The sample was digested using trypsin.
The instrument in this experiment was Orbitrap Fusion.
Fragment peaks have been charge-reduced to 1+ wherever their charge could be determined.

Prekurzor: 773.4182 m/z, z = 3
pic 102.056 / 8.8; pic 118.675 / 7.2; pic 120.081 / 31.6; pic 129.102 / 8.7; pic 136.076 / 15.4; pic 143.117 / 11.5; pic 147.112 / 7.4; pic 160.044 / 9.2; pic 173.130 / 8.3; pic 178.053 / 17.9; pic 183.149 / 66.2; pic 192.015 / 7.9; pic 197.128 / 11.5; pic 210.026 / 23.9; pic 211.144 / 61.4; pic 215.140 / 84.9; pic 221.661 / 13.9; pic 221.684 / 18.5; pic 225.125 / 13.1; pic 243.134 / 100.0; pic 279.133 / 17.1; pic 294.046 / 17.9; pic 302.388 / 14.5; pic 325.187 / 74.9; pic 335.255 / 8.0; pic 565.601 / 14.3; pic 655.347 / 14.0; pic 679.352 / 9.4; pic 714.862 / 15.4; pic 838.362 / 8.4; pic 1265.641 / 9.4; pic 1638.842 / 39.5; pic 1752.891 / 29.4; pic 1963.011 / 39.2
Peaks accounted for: {"a1": 102.056, "Imm-Y": 136.076, "int LP-CO": 183.149, "int LP": 211.144, "a2": 215.140, "b2-H2O": 225.125, "b2": 243.134, "int PLN": 325.187, "y5": 679.352, "y11^2": 714.862, "y10": 1265.641, "y13": 1638.842, "y14": 1752.891, "y16": 1963.011}
Match: ELLPLNPLYSEELKNYLNR
Confidence: strong
Modified residues: none | Formula: C106H168N26O32 | Precursor mass error: +0.4 ppm | Share of listed intensity explained: 68% | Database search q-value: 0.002 | Measured neutral mass: 2317.233 Da | Residues the ladder does not order: E1-L2, P4-L5, P7-L8, S10-K14, N15-R19